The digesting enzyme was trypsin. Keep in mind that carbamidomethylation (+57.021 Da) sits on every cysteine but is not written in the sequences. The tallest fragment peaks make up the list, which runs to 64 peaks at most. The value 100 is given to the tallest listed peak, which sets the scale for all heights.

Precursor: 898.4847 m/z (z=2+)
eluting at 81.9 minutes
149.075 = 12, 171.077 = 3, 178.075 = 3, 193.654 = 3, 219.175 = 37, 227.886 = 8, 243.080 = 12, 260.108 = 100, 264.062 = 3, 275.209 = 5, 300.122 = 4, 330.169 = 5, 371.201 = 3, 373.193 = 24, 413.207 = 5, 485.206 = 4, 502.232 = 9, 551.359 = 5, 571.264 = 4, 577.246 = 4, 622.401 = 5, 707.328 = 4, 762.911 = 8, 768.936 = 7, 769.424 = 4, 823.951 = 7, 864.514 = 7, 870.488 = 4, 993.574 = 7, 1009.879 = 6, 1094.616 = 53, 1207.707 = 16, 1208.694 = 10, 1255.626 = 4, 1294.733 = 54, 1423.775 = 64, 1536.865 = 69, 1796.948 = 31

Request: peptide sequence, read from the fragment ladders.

The precursor's neutral mass is 1794.955 Da, given m/z 898.4847 and charge 2+.

Starting from water plus a proton (19.018), the y series reads from the C-terminus:
y2 275.209: +256.191 = perhaps K + K
y4 551.359: +276.150 = a gap that may be L/I + Y (this step gives no order)
y5 622.401: +71.042 = A
y7 864.514: +242.113 = a gap that may be E + L/I, or N + Q (this step gives no order)
y8 993.574: +129.060 = E
y9 1094.616: +101.042 = T
y10 1207.707: +113.091 = L/I
y11 1294.733: +87.026 = S
y12 1423.775: +129.042 = E
y13 1536.865: +113.090 = L/I
The last y ion falls 259.10 short of MH+, which corresponds to a gap that may be C(+57.02) + V, or M + Q (this step gives no order)

In the b series, reading runs from the N-terminus and begins at a proton (1.007):
b2 260.108: +259.101 = a gap that may be C(+57.02) + V, or M + Q (this step gives no order)
b3 373.193: +113.085 = L/I
b4 502.232: +129.039 = E

These steps get as far as <259.101>LESLTE<242.113>A<276.150><256.191>, leaving the gaps open. Each L may be isoleucine.

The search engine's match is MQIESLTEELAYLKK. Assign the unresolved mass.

259.101 Da is MQ, whose residues add up to 259.099.
242.113 Da is EL, whose residues add up to 242.127.
276.150 Da is YL, whose residues add up to 276.147.
256.191 Da is KK, whose residues add up to 256.190.
The whole peptide comes to 1794.944 Da, against 1794.955 measured.

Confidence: highly likely, 90%
Labelled peaks: 275.209 = y2 +KK; 551.359 = y4 +YL; 622.401 = y5 +A; 864.514 = y7 +EL; 993.574 = y8 +E; 1094.616 = y9 +T; 1207.707 = y10 +L; 1294.733 = y11 +S; 1423.775 = y12 +E; 1536.865 = y13 +I; 768.936 = y13(2+); 260.108 = b2 +MQ; 373.193 = b3 +I; 502.232 = b4 +E; 823.951 = y14-H2O(2+); 243.080 = b2-NH3; 485.206 = b4-NH3; 571.264 = b5-H2O; 330.169 = IES internal